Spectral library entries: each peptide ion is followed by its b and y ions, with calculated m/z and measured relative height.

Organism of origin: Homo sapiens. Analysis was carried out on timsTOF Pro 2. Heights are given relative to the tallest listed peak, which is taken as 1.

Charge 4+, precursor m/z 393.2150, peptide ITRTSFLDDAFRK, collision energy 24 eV
(450.282,0.302) y_3
(521.319,0.359) y_4
(636.346,0.552) y_5
(706.388,0.406) b_6
(751.373,1.000) y_6
(864.457,0.177) y_7
(1011.526,0.214) y_8
(1098.558,0.693) y_9

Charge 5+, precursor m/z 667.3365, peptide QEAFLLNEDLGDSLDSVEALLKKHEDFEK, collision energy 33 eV
(329.146,0.912) b_3
(476.214,0.693) b_4
(589.298,0.719) b_5
(702.382,0.412) b_6
(836.949,0.562) y_14++
(894.462,0.588) y_15++
(932.447,0.579) y_7
(951.004,0.184) y_16++
(994.520,1.000) y_17++
(1052.034,0.675) y_18++
(1060.495,0.684) b_9

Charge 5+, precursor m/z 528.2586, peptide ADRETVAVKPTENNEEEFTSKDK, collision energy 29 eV
(343.172,0.241) b_3
(363.195,0.355) y_6++
(390.235,0.328) y_3
(427.716,0.247) y_7++
(472.215,0.340) b_4
(477.267,0.090) y_4
(492.238,0.166) y_8++
(556.759,0.276) y_9++
(573.263,0.968) b_5
(578.314,1.000) y_5
(584.820,0.323) b_11++
(613.780,0.253) y_10++
(649.341,0.288) b_12++
(672.331,0.375) b_6
(706.362,0.297) b_13++
(725.383,0.419) y_6
(743.368,0.224) b_7
(763.384,0.163) b_14++
(785.847,0.372) y_13++
(834.373,0.308) y_14++
(842.437,0.227) b_8
(854.425,0.349) y_7
(898.421,0.331) y_15++
(970.532,0.253) b_9
(983.468,0.343) y_8
(983.474,0.122) y_17++
(1112.511,0.160) y_9

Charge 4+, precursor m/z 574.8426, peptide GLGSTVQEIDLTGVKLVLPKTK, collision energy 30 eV
(315.166,0.577) b_4
(376.255,0.592) y_3
(416.214,0.571) b_5
(473.308,0.561) y_4
(586.392,0.367) y_5
(592.392,0.388) y_11++
(643.341,0.577) b_7
(648.934,0.638) y_12++
(685.461,0.495) y_6
(706.448,0.571) y_13++
(762.990,0.525) y_14++
(772.384,0.485) b_8
(806.451,0.587) b_16++
(827.511,0.286) y_15++
(885.468,0.362) b_9
(891.540,1.000) y_16++
(941.075,0.531) y_17++
(1000.495,0.240) b_10
(1082.730,0.250) y_10
(1296.861,0.194) y_12

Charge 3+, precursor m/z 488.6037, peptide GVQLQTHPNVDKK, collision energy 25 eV
(275.208,0.638) y_2
(390.235,0.295) y_3
(419.233,0.548) y_7++
(469.756,0.590) y_8++
(488.254,0.933) b_9++
(533.786,0.343) y_9++
(590.328,0.748) y_10++
(654.357,1.000) y_11++
(700.399,0.590) y_6
(938.505,0.095) y_8
(1066.564,0.438) y_9

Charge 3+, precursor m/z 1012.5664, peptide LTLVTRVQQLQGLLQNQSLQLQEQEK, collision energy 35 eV
(404.214,0.619) y_3
(533.257,0.497) y_4
(669.399,1.000) b_12++
(725.941,0.645) b_13++
(774.399,0.619) y_6
(782.483,0.335) b_14++
(849.955,0.800) y_14++
(911.567,0.381) b_8
(967.563,0.645) b_17++
(999.037,0.452) y_17++
(1015.542,0.419) y_8
(1063.066,0.271) y_18++
(1067.621,0.709) b_19++
(1102.574,0.510) y_9
(1131.650,0.709) b_20++
(1230.632,0.413) y_10
(1252.221,0.387) b_22++
(1344.675,0.245) y_11
(1472.734,0.206) y_12

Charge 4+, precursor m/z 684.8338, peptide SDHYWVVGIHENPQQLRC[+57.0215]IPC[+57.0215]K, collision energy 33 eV
(307.143,0.469) y_2
(340.125,0.808) b_3
(404.196,0.530) y_3
(472.717,0.591) b_8++
(503.188,0.371) b_4
(597.788,0.676) b_10++
(650.337,1.000) y_10++
(662.309,0.568) b_11++
(677.311,0.469) y_5
(689.268,0.385) b_5
(707.358,0.366) y_11++
(719.331,0.455) b_12++
(771.879,0.713) y_12++
(788.336,0.042) b_6
(840.409,0.695) y_13++
(887.405,0.202) b_7
(925.462,0.432) y_15++
(944.426,0.530) b_8
(952.458,0.319) b_16++
(974.996,0.488) y_16++
(1024.530,0.441) y_17++
(1030.508,0.174) b_17++
(1057.510,0.117) b_9
(1074.555,0.263) y_8
(1117.570,0.099) y_18++
(1202.613,0.042) y_9
(1299.666,0.230) y_10
(1413.709,0.418) y_11
(1437.655,0.258) b_12

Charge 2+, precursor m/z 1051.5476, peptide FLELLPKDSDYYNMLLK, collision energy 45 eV
(390.202,0.600) b_3
(503.286,0.531) b_4
(616.370,0.317) b_5
(618.364,0.069) y_5
(944.491,0.662) y_7
(956.545,1.000) b_8
(1486.725,0.372) y_12

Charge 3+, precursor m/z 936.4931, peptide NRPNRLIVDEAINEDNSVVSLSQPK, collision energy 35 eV
(539.809,0.919) b_9++
(659.372,1.000) y_6
(696.391,0.946) b_12++
(875.448,0.892) b_15++
(944.541,0.225) y_9
(1058.584,0.522) y_10
(1269.164,0.441) y_23++

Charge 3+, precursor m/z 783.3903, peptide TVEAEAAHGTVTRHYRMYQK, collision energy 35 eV
(330.166,0.646) b_3
(401.203,0.782) b_4
(741.885,0.694) y_11++
(770.396,0.653) y_12++
(809.379,0.503) b_8
(838.926,0.646) y_13++
(909.963,1.000) y_15++
(974.484,0.619) y_16++
(1010.003,0.415) y_17++
(1066.516,0.449) b_11
(1074.524,0.735) y_18++

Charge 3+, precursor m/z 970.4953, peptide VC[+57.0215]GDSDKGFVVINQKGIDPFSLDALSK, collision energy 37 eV
(432.155,0.851) b_4
(824.412,0.518) b_15++
(852.922,0.816) b_16++
(966.399,1.000) b_9
(972.544,0.167) y_18++
(977.530,0.667) y_9
(1262.663,0.368) y_12
(1338.671,0.500) b_25++

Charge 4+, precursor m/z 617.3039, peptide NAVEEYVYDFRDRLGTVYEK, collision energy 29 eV
(285.156,0.947) b_3
(483.274,0.695) y_8++
(543.241,0.275) b_5
(692.373,1.000) y_11++
(809.440,0.351) y_7
(962.484,0.527) y_15++
(1027.005,0.878) y_16++
(1091.526,0.725) y_17++

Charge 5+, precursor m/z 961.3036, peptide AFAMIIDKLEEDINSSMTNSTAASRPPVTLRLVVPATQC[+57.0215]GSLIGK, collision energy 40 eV
(290.150,0.392) b_3
(421.190,0.674) b_4
(431.726,0.751) y_8++
(482.250,0.917) y_9++
(517.334,0.365) y_5
(534.274,0.625) b_5
(566.295,0.597) y_11++
(566.807,0.707) b_10++
(574.356,0.458) y_6
(615.829,0.680) y_12++
(647.359,0.348) b_6
(688.842,0.381) b_12++
(734.387,1.000) y_7
(745.384,0.652) b_13++
(762.385,0.332) b_7
(799.956,0.768) y_15++
(802.405,0.503) b_14++
(845.921,0.630) b_15++
(862.445,0.365) y_8
(963.493,0.619) y_9
(1003.565,0.956) b_9
(1034.530,0.867) y_10
(1131.583,0.503) y_11
(1132.607,0.298) b_10
(1227.580,0.486) b_23++
(1261.650,0.652) b_11
(1376.677,0.403) b_12

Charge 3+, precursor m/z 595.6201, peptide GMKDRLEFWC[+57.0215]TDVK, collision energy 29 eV
(246.181,0.980) y_2
(415.713,0.676) b_7++
(432.191,0.348) b_4
(462.256,0.464) y_4
(489.247,0.193) b_8++
(582.287,0.367) b_9++
(622.286,0.686) y_5
(662.302,0.430) b_10++
(677.335,0.469) y_10++
(701.376,0.121) b_6
(734.848,0.792) y_11++
(770.340,0.643) b_12++
(798.896,1.000) y_12++
(808.366,0.517) y_6
(819.874,0.493) b_13++
(830.419,0.372) b_7
(955.434,0.522) y_7
(977.487,0.411) b_8
(1084.477,0.386) y_8
(1163.567,0.285) b_9
(1353.662,0.043) y_10
(1539.672,0.304) b_12